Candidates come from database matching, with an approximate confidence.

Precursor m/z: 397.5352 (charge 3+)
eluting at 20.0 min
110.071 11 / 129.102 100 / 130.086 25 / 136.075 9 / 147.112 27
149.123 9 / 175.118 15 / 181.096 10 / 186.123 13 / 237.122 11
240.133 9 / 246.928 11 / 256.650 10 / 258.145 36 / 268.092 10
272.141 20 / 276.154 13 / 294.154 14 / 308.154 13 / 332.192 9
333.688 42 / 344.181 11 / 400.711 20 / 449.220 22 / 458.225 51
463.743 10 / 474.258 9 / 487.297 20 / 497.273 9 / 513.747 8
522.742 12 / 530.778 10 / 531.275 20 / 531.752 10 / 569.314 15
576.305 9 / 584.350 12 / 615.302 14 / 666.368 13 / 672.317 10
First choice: TYRGHGKDEK
Confidence: 99%
Formula: C50H79N17O17
Precursor mass error: -0.2 ppm
Residues the ladder does not order: T1-Y2, R3-H5
Explained peaks: {"147.112": "y1", "276.154": "y2", "576.305": "y5", "463.743": "y8(2+)", "615.302": "b5", "308.154": "b5(2+)", "672.317": "b6", "400.711": "b7(2+)", "458.225": "b8(2+)", "522.742": "b9(2+)", "129.102": "y1-H2O", "130.086": "y1-NH3", "258.145": "y2-H2O", "449.220": "b8-H2O(2+)", "513.747": "b9-H2O(2+)", "237.122": "a2", "186.123": "int GK", "110.071": "immonium H", "136.075": "immonium Y"}

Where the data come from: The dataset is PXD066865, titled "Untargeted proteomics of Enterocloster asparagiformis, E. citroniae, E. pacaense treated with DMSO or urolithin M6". Sample details: material: cell lysate; treatment: vehicle (DMSO); time: 4 h. The proteins underwent trypsin digestion. MS instrument: Orbitrap Fusion.